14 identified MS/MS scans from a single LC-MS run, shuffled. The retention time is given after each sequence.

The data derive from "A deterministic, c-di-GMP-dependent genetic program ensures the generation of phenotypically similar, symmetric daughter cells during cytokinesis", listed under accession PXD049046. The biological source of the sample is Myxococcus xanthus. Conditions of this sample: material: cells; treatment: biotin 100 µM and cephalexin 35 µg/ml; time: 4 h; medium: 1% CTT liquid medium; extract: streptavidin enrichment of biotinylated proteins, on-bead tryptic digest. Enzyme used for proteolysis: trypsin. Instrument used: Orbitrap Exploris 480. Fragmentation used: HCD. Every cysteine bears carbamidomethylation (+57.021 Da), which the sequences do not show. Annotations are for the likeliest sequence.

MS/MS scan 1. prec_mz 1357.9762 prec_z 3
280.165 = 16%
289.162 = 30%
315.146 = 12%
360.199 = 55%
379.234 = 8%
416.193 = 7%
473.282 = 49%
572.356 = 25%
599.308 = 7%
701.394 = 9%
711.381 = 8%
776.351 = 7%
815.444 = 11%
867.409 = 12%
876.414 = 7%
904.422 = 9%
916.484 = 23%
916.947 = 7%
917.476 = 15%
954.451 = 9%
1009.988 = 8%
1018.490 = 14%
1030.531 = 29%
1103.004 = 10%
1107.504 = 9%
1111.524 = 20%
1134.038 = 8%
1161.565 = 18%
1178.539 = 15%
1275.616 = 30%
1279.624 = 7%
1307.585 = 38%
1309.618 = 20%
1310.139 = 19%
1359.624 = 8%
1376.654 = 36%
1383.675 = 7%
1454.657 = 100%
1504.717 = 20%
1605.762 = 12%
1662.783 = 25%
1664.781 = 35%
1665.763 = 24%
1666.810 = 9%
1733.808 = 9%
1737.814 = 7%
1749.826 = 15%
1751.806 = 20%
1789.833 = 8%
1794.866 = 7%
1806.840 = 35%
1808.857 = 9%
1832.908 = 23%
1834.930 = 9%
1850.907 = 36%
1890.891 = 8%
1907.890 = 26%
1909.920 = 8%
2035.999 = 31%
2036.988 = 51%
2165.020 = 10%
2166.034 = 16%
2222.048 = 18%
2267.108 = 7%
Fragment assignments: 289.162 = y(2) | 360.199 = y(3) | 473.282 = y(4) | 572.356 = y(5) | 701.394 = y(6) | 815.444 = y(7) | 916.484 = y(8) | 1030.531 = y(9) | 1161.565 = y(10) | 1275.616 = y(11) | 1376.654 = y(12) | 1504.717 = y(13) | 1605.762 = y(14) | 1662.783 = y(15) | 1749.826 = y(16) | 1806.840 = y(17) | 1907.890 = y(18) | 954.451 = y(18)++ | 1018.490 = y(19)++ | 2222.048 = y(20) | 1111.524 = y(20)++ | 1309.618 = y(24)++ | 599.308 = b(6) | 1107.504 = b(11) | 1178.539 = b(12) | 1307.585 = b(13) | 1454.657 = b(14) | 776.351 = b(15)++ | 1664.781 = b(16) | 1751.806 = b(17) | 876.414 = b(17)++ | 1850.907 = b(18) | 2036.988 = b(19) | 2165.020 = b(20) | 1359.624 = y(12)-NH3 | 1789.833 = y(17)-NH3 | 1890.891 = y(18)-NH3 | 1103.004 = y(20)-NH3++ | 1733.808 = b(17)-H2O | 867.409 = b(17)-H2O++ | 1832.908 = b(18)-H2O | 916.947 = b(18)-H2O++ | 1009.988 = b(19)-H2O++ | 315.146 = int. WQ | 416.193 = int. WQT | 711.381 = int. PLSVWQ | 2166.034 = b(20) isotope
Proposed sequence: AADEVLAGQHDAEFPLSVWQTGSGTQTNMNTNEVLANR
Confidence: 99%
Elution time: 31.5 minutes

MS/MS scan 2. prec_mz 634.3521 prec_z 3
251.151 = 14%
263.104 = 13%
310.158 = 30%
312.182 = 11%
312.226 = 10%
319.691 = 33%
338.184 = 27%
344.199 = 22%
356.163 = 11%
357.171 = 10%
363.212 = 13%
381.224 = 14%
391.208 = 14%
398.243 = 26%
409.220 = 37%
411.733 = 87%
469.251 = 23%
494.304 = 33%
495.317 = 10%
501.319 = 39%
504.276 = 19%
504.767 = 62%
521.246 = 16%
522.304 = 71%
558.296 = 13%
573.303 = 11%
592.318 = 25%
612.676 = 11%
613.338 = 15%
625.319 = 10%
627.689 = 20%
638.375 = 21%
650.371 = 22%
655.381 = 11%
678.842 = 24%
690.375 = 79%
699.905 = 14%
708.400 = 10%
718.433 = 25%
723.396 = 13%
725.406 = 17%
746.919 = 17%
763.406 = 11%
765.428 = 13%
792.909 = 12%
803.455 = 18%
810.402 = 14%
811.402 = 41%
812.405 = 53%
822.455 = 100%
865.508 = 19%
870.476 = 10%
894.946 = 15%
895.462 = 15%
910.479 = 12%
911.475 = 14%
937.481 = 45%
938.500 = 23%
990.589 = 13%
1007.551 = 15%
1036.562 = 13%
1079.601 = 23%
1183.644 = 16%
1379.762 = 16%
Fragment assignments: 501.319 = y(5) | 638.375 = y(6) | 319.691 = y(6)++ | 725.406 = y(7) | 363.212 = y(7)++ | 822.455 = y(8) | 411.733 = y(8)++ | 937.481 = y(9) | 469.251 = y(9)++ | 1036.562 = y(10) | 1183.644 = y(11) | 592.318 = y(11)++ | 1379.762 = y(13) | 690.375 = y(13)++ | 746.919 = y(14)++ | 409.220 = b(4) | 522.304 = b(5) | 718.433 = b(7) | 865.508 = b(8) | 1079.601 = b(10) | 391.208 = b(4)-H2O | 381.224 = a(4) | 251.151 = int. HL | 338.184 = int. LSH | 344.199 = int. PVF | 558.296 = int. PVFVD
Proposed sequence: ALSHLPVFVDPSHGIGVR
Confidence: 99%
Elution time: 27.9 minutes

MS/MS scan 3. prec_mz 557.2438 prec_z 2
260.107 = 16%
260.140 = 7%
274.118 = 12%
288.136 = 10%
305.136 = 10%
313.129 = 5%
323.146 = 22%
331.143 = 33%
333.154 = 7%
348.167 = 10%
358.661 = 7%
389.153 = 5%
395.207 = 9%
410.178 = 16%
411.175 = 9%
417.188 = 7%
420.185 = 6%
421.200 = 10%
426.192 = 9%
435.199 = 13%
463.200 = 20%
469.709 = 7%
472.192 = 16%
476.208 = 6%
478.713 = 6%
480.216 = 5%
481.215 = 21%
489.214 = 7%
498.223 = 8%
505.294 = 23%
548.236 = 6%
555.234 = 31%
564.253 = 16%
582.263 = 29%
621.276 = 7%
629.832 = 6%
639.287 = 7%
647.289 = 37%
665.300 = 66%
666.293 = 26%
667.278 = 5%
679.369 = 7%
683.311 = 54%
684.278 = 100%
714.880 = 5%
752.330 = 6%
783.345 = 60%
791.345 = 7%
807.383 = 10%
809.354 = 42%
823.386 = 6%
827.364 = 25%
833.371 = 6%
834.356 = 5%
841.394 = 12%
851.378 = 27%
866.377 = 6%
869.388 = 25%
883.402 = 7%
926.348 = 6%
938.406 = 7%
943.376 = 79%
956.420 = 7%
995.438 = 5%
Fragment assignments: 395.207 = y(3) | 555.234 = y(4) | 684.278 = y(5) | 783.345 = y(6) | 943.376 = y(7) | 472.192 = y(7)++ | 331.143 = b(3) | 926.348 = y(7)-NH3 | 313.129 = b(3)-H2O | 548.236 = prec-H2O++
Proposed sequence: GICVECYGR
Confidence: 99%
Elution time: 15.0 minutes

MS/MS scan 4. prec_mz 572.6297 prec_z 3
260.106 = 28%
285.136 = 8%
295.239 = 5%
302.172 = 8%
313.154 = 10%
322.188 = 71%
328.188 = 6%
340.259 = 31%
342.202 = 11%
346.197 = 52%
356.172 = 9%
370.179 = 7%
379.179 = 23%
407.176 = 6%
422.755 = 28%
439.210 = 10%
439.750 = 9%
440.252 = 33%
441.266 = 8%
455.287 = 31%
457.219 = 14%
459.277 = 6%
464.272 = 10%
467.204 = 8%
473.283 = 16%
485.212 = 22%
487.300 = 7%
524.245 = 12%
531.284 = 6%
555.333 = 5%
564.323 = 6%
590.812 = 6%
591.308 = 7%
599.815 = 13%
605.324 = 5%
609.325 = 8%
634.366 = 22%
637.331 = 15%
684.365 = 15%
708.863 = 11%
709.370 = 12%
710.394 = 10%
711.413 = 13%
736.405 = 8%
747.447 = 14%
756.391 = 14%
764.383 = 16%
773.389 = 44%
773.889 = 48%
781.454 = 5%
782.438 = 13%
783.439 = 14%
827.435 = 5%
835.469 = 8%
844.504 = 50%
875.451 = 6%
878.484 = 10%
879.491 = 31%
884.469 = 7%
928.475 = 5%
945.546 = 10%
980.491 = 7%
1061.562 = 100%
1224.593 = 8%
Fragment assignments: 322.188 = y(2) | 524.245 = y(4) | 637.331 = y(5) | 736.405 = y(6) | 835.469 = y(7) | 1061.562 = y(9) | 531.284 = y(9)++ | 599.815 = y(10)++ | 708.863 = y(12)++ | 773.389 = y(13)++ | 980.491 = b(9) | 590.812 = y(10)-H2O++ | 591.308 = y(10)-NH3++ | 764.383 = y(13)-H2O++ | 328.188 = int. EVV | 356.172 = int. AFH | 485.212 = int. EAFH | 709.370 = y(12)++ isotope | 773.889 = y(13)++ isotope
Proposed sequence: AVEAFHPEVVISDFR
Confidence: 99%
Elution time: 28.3 minutes

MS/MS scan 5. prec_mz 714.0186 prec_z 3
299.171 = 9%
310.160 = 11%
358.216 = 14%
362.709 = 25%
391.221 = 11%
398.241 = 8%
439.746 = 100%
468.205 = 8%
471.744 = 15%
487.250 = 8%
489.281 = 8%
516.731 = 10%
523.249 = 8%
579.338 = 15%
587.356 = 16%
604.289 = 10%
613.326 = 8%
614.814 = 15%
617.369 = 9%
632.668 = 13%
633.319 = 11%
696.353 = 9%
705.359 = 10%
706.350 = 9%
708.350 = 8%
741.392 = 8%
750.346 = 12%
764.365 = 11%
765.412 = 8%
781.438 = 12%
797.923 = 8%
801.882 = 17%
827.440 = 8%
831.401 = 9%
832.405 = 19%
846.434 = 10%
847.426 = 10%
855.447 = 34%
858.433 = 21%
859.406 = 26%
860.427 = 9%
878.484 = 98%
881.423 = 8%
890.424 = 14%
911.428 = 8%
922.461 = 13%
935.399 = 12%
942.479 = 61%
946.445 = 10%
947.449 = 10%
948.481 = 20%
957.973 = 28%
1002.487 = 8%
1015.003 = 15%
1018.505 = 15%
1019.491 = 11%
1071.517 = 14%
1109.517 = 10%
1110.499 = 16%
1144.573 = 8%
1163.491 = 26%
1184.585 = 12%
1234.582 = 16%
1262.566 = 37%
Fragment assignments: 587.356 = y(5) | 362.709 = y(6)++ | 781.438 = y(7) | 391.221 = y(7)++ | 878.484 = y(8) | 439.746 = y(8)++ | 489.281 = y(9)++ | 855.447 = y(16)++ | 948.481 = y(17)++ | 935.399 = b(8) | 468.205 = b(8)++ | 516.731 = b(9)++ | 1163.491 = b(10) | 1262.566 = b(11) | 846.434 = y(16)-H2O++ | 946.445 = b(17)-NH3++ | 708.350 = prec-NH3+++
Proposed sequence: DEWGGSRFPMVPGHEIIGR
Confidence: 99%
Elution time: 26.8 minutes

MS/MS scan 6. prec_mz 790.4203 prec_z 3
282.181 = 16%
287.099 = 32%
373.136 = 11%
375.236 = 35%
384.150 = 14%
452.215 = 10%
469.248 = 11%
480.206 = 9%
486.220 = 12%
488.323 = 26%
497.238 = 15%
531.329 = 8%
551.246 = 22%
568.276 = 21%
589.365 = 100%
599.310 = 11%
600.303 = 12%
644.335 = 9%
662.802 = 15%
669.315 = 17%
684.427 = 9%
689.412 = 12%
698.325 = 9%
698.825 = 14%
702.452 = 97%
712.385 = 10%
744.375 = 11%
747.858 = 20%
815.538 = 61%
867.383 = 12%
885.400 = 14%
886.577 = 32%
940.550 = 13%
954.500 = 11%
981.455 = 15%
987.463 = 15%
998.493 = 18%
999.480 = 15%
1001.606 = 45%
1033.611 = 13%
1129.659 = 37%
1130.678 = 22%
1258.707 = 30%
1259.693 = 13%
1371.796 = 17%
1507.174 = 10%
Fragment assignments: 375.236 = y(3) | 488.323 = y(4) | 589.365 = y(5) | 702.452 = y(6) | 815.538 = y(7) | 886.577 = y(8) | 1001.606 = y(9) | 1129.659 = y(10) | 1258.707 = y(11) | 1371.796 = y(12) | 287.099 = b(3) | 384.150 = b(4) | 497.238 = b(5) | 568.276 = b(6) | 669.315 = b(7) | 885.400 = b(9) | 998.493 = b(10) | 480.206 = b(5)-NH3 | 551.246 = b(6)-NH3 | 867.383 = b(9)-H2O | 981.455 = b(10)-NH3 | 282.181 = int. PIA | 373.136 = int. EQD | 486.220 = int. LEQD | 599.310 = int. PIATSE
Proposed sequence: DGNPIATSELLEQDALLTLSIR
Confidence: 99%
Elution time: 42.9 minutes

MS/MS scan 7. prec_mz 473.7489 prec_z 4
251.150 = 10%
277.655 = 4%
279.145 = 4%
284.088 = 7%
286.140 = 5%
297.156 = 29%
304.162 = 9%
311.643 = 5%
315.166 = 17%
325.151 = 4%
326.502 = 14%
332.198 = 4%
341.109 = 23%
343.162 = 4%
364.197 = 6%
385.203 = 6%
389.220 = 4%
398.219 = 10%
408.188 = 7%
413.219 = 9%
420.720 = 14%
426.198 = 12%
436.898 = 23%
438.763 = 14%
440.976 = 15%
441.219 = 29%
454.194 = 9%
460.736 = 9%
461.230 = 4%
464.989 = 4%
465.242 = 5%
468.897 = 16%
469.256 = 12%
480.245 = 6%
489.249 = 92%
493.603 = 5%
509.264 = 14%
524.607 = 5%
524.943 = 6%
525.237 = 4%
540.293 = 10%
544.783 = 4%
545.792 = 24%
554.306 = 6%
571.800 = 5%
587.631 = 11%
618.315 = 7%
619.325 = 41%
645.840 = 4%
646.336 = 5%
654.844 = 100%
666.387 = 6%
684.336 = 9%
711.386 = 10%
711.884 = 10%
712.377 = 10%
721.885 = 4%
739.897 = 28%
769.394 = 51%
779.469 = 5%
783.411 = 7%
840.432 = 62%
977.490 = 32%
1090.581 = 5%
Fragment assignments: 304.162 = y(2) | 441.219 = y(3) | 554.306 = y(4) | 277.655 = y(4)++ | 712.377 = y(6) | 769.394 = y(7) | 385.203 = y(7)++ | 840.432 = y(8) | 420.720 = y(8)++ | 977.490 = y(9) | 489.249 = y(9)++ | 326.502 = y(9)+++ | 1090.581 = y(10) | 545.792 = y(10)++ | 364.197 = y(10)+++ | 413.219 = y(11)+++ | 654.844 = y(12)++ | 436.898 = y(12)+++ | 711.386 = y(13)++ | 739.897 = y(14)++ | 493.603 = y(14)+++ | 619.325 = b(13)++ | 480.245 = y(9)-H2O++ | 645.840 = y(12)-H2O++ | 646.336 = y(12)-NH3++ | 454.194 = b(5)-NH3 | 251.150 = int. IH | 286.140 = int. DGL | 332.198 = int. LAF | 343.162 = int. GDGL | 389.220 = int. GLAF | 398.219 = int. FIH | 469.256 = int. AFIH | 711.884 = y(13)++ isotope
Proposed sequence: LQGDGLAFIHAGGTLHER
Confidence: 99%
Elution time: 23.8 minutes

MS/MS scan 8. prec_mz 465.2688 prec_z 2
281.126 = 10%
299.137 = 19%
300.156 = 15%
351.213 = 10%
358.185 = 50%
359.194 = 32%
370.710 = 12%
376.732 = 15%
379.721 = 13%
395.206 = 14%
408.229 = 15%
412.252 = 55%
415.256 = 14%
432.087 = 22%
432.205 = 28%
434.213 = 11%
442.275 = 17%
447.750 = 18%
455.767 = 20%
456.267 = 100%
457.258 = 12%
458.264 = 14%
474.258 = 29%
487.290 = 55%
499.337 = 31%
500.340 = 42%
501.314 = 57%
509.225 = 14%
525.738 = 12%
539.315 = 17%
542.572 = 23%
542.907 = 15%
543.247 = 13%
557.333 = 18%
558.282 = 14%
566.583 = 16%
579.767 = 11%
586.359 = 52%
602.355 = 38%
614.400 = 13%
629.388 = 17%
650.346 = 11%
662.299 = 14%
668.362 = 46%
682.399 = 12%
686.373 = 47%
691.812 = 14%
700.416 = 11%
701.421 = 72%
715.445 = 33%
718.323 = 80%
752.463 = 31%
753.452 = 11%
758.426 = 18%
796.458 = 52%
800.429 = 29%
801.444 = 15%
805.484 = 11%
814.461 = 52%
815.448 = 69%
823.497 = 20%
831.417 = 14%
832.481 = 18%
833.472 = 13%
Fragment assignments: 474.258 = y(4) | 602.355 = y(5) | 701.421 = y(6) | 351.213 = y(6)++ | 557.333 = b(5) | 686.373 = b(6) | 814.461 = b(7) | 539.315 = b(5)-H2O | 668.362 = b(6)-H2O | 796.458 = b(7)-H2O | 456.267 = prec-H2O++ | 359.194 = int. KTE | 458.264 = int. VKTE | 487.290 = int. KTEK
Proposed sequence: EVVKTEKP
Confidence: 99%
Elution time: 8.4 minutes

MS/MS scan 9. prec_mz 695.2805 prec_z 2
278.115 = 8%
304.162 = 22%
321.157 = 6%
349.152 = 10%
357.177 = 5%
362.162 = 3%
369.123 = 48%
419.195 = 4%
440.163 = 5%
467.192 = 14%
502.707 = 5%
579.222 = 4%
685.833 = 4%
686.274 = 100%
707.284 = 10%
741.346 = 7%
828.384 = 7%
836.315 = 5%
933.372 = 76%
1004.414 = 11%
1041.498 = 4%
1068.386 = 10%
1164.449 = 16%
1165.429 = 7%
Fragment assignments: 304.162 = y(2) | 419.195 = y(3) | 579.222 = y(4) | 707.284 = y(5) | 836.315 = y(6) | 933.372 = y(7) | 467.192 = y(7)++ | 1004.414 = y(8) | 502.707 = y(8)++ | 1164.449 = y(9) | 369.123 = b(3)-NH3 | 440.163 = b(4)-NH3 | 1068.386 = b(9)-H2O | 686.274 = prec-H2O++
Proposed sequence: QPCAPEQCDER
Confidence: 99%
Elution time: 8.4 minutes

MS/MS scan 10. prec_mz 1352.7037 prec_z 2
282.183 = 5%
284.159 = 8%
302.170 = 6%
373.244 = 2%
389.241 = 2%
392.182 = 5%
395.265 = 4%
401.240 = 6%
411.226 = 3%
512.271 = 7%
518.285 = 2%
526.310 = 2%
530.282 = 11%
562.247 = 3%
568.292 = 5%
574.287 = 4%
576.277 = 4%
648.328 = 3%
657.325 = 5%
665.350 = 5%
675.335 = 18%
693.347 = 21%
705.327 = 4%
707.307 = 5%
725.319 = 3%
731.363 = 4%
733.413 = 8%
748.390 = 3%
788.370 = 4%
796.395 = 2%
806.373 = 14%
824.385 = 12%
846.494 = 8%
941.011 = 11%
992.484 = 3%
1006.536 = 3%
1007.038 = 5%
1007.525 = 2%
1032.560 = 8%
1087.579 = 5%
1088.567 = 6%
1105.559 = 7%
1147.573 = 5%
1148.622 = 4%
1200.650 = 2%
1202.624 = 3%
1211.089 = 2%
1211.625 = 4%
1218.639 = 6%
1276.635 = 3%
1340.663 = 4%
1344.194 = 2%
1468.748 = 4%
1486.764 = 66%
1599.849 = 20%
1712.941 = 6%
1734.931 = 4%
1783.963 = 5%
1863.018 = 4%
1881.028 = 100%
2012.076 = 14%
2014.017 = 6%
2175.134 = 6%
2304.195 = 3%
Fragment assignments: 389.241 = y(3) | 518.285 = y(4) | 733.413 = y(6) | 846.494 = y(7) | 1032.560 = y(9) | 1147.573 = y(10) | 1276.635 = y(11) | 1486.764 = y(13) | 1599.849 = y(14) | 1712.941 = y(15) | 1783.963 = y(16) | 1881.028 = y(17) | 941.011 = y(17)++ | 2012.076 = y(18) | 1006.536 = y(18)++ | 2175.134 = y(19) | 2304.195 = y(20) | 302.170 = b(3) | 401.240 = b(4) | 530.282 = b(5) | 693.347 = b(6) | 824.385 = b(7) | 992.484 = b(9) | 1105.559 = b(10) | 1218.639 = b(11) | 1468.748 = y(13)-H2O | 1863.018 = y(17)-H2O | 284.159 = b(3)-H2O | 512.271 = b(5)-H2O | 675.335 = b(6)-H2O | 806.373 = b(7)-H2O | 1200.650 = b(11)-H2O | 373.244 = a(4) | 665.350 = a(6) | 796.395 = a(7) | 1344.194 = prec-NH3++ | 282.183 = int. PAL | 392.182 = int. VEY | 395.265 = int. PALL | 1007.038 = y(18)++ isotope
Proposed sequence: TSIVEYMPALLPIEDADISKELEK
Confidence: 99%
Elution time: 38.8 minutes

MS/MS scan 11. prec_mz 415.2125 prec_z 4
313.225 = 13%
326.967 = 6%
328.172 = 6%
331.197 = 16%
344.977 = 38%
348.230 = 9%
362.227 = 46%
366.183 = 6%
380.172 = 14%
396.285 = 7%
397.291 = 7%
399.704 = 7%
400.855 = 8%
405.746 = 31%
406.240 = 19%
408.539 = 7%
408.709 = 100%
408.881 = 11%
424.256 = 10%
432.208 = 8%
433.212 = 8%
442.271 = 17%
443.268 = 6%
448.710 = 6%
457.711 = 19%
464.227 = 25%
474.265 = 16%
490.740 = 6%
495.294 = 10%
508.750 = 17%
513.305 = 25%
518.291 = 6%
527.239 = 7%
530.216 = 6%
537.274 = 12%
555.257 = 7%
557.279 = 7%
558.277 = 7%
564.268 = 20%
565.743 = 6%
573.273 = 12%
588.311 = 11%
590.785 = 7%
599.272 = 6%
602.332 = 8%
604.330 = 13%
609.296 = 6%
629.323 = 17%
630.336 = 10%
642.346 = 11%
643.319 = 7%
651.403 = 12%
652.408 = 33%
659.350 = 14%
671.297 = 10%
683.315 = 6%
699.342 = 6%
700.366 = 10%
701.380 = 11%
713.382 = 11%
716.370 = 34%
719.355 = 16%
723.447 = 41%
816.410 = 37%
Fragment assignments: 604.330 = y(5) | 719.355 = y(6) | 816.410 = y(7) | 408.709 = y(7)++ | 508.750 = y(9)++ | 573.273 = y(10)++ | 313.225 = b(3) | 442.271 = b(4) | 513.305 = b(5) | 642.346 = b(6) | 713.382 = b(7) | 399.704 = y(7)-H2O++ | 464.227 = y(8)-H2O++ | 564.268 = y(10)-H2O++ | 424.256 = b(4)-H2O | 495.294 = b(5)-H2O | 599.272 = int. PDKEE
Proposed sequence: KLAEAEAEPDKEEAK
Confidence: 99%
Elution time: 8.7 minutes

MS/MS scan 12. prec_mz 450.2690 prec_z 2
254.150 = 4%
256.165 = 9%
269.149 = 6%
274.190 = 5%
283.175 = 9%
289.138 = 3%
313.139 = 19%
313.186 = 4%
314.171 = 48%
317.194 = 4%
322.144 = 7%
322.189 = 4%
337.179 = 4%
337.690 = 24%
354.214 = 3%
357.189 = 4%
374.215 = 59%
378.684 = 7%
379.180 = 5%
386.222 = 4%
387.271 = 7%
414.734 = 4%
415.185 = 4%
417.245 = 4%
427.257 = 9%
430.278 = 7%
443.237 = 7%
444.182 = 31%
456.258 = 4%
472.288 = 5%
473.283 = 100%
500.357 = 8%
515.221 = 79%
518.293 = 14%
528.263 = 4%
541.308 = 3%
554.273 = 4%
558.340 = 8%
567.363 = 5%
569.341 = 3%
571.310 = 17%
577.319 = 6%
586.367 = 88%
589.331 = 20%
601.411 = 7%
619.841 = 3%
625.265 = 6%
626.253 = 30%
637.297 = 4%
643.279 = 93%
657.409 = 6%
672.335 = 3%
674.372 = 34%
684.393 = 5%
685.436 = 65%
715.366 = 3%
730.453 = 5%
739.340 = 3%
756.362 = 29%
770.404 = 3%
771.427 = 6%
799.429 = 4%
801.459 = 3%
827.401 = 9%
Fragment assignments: 317.194 = y(3) | 374.215 = y(4) | 473.283 = y(5) | 586.367 = y(6) | 685.436 = y(7) | 314.171 = b(3) | 427.257 = b(4) | 357.189 = y(4)-NH3 | 456.258 = y(5)-NH3 | 569.341 = y(6)-NH3
Proposed sequence: DVVIVGAAR
Confidence: 99%
Elution time: 15.8 minutes

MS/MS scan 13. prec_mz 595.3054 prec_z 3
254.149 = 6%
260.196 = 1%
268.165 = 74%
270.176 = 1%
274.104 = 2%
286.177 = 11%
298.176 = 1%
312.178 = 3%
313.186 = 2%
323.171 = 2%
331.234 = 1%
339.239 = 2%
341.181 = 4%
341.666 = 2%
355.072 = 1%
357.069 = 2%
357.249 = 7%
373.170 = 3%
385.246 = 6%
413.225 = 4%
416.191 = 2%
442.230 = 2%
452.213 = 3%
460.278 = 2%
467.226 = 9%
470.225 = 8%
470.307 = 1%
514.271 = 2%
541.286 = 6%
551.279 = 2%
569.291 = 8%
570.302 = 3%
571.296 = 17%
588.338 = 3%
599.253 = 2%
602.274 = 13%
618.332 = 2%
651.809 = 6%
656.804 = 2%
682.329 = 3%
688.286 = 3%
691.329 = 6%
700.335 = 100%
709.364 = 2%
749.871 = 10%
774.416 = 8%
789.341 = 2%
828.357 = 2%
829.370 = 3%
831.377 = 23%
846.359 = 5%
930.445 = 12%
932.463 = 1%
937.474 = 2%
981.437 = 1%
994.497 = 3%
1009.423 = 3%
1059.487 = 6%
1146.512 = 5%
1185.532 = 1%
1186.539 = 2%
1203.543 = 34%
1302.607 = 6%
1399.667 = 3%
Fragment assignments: 312.178 = y(2) | 413.225 = y(3) | 514.271 = y(4) | 571.296 = y(5) | 700.335 = y(6) | 831.377 = y(7) | 416.191 = y(7)++ | 930.445 = y(8) | 1059.487 = y(9) | 1146.512 = y(10) | 1203.543 = y(11) | 602.274 = y(11)++ | 1302.607 = y(12) | 651.809 = y(12)++ | 1399.667 = y(13) | 749.871 = y(14)++ | 286.177 = b(3) | 385.246 = b(4) | 682.329 = y(6)-H2O | 341.666 = y(6)-H2O++ | 1185.532 = y(11)-H2O | 691.329 = y(13)-H2O++ | 268.165 = b(3)-H2O | 357.249 = a(4) | 254.149 = int. PVG | 274.104 = int. GSE | 341.181 = int. PVGS | 373.170 = int. VGSE | 470.225 = int. PVGSE | 569.291 = int. PVGSEV | 1186.539 = y(11)-H2O isotope
Proposed sequence: ATLVPVGSEVMEGTTHR
Confidence: 99%
Elution time: 21.7 minutes

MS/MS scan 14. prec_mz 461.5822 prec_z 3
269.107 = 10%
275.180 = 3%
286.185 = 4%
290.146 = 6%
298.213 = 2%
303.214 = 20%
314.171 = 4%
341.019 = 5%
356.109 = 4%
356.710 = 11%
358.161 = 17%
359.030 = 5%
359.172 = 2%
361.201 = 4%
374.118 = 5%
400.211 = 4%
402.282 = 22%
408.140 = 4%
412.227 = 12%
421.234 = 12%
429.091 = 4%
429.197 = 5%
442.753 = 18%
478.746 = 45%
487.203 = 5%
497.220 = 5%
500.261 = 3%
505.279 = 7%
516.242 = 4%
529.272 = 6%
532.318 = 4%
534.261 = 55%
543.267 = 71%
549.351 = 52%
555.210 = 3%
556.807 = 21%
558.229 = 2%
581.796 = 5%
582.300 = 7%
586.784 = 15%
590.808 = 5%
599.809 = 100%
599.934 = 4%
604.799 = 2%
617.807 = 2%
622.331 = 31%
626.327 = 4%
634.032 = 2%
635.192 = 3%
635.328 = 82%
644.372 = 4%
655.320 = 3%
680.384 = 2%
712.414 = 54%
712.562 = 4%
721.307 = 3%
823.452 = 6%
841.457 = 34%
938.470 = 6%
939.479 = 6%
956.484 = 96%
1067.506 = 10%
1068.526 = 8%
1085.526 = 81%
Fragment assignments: 303.214 = y(2) | 402.282 = y(3) | 549.351 = y(4) | 275.180 = y(4)++ | 712.414 = y(5) | 356.710 = y(5)++ | 841.457 = y(6) | 421.234 = y(6)++ | 956.484 = y(7) | 478.746 = y(7)++ | 1085.526 = y(8) | 543.267 = y(8)++ | 599.809 = y(9)++ | 400.211 = y(9)+++ | 635.328 = y(10)++ | 298.213 = b(3) | 286.185 = y(2)-NH3 | 823.452 = y(6)-H2O | 412.227 = y(6)-H2O++ | 938.470 = y(7)-H2O | 1067.506 = y(8)-H2O | 534.261 = y(8)-H2O++ | 590.808 = y(9)-H2O++ | 626.327 = y(10)-H2O++ | 314.171 = int. ALE | 356.109 = int. EDE-H2O | 358.161 = int. LED | 374.118 = int. EDE | 408.140 = int. DEY | 429.197 = int. ALED | 487.203 = int. LEDE | 555.210 = int. DEYF | 939.479 = y(7)-H2O isotope
Proposed sequence: IALEDEYFVKR
Confidence: 99%
Elution time: 22.1 minutes